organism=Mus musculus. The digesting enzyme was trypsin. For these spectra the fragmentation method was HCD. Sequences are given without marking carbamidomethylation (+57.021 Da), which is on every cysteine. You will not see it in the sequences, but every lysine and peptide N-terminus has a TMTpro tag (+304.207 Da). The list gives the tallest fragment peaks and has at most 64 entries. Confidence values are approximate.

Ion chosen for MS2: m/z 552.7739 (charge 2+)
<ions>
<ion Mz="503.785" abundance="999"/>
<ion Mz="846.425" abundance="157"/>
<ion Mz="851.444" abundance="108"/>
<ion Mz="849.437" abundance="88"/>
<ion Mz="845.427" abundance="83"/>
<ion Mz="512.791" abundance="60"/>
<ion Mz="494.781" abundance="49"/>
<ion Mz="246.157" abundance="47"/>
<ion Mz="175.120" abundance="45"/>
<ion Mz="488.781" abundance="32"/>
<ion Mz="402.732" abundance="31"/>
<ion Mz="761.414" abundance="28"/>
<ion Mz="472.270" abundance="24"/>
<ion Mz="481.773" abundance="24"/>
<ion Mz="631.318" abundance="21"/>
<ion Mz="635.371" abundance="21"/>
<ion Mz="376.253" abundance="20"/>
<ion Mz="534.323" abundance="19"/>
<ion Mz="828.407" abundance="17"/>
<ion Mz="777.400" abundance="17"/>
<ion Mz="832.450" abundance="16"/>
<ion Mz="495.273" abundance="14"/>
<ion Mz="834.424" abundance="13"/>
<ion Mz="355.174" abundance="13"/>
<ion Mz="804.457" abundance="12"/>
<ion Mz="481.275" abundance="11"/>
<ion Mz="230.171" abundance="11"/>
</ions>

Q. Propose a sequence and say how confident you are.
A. AGTTGS(ph)AR
Posterior probability: 98%
Lower-ranked matches: none

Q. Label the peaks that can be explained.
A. y1 = 175.120; y2 = 246.157; b1 = 376.253; precursor-H3PO4++ = 503.785; b3 = 534.323; y7-H3PO4 = 631.318; b4 = 635.371; b6-H3PO4 = 761.414; b7-H3PO4 = 832.450

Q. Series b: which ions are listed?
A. b1, b3 and b4.

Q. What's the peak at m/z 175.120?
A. The peak at m/z 175.120 comes from y1, that is, the last residue (R), charge 1+.

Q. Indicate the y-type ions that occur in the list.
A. y1 and y2.

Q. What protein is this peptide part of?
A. Rabphilin-3A (Rph3a, P47708), residues 512 to 519.